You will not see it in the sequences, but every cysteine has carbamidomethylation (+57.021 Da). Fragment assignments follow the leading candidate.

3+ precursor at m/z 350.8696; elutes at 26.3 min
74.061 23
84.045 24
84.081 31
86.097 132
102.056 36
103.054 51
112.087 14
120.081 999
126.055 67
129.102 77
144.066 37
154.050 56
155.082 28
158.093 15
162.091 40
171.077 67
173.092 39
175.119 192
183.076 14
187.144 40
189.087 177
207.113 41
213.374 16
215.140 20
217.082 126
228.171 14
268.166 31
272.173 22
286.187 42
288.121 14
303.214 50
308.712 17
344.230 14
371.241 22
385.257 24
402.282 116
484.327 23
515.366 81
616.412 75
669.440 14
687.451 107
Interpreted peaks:
ion	m/z
y1 +R	175.12
y2 +K	303.21
y3 +V	402.28
y4 +L	515.37
y5 +T	616.41
y5++	308.71
y6 +A	687.45
y6++	344.23
y1-NH3	158.09
y2-NH3	286.19
y3-NH3	385.26
y6-H2O	669.44
a2	207.11
internal AT-H2O	155.08
internal AT	173.09
internal TL-CO	187.14
internal SE-CO	189.09
internal TL	215.14
internal SE	217.08
internal VK	228.17
internal SEA	288.12
imm(T)	74.06
imm(E-H2O)	84.05
imm(K-NH3)	84.08
imm(L/I)	86.10
imm(E)	102.06
imm(R-NH3)	112.09
imm(F)	120.08
Suggested sequence: FSEATLVKR [confident, 99%]
Molecular formula: C47H79N13O14 | Calculated mass: 1049.5869 Da | Precursor mass error: +0.0 ppm | Intensity explained: 83% | Bonds covered: 6 of 8 | Observed mass: 1049.587 Da | Order not shown by the fragments: F1-E3

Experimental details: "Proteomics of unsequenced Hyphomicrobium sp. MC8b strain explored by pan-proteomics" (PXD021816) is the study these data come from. Origin (species): Hyphomicrobium sp. MC8b. The sample: strain: MC8b; material: cells; medium: mineral minimal medium; time: exponential phase; genome: PRJEB40967. Cleaved with trypsin. Instrument used: Q Exactive HF.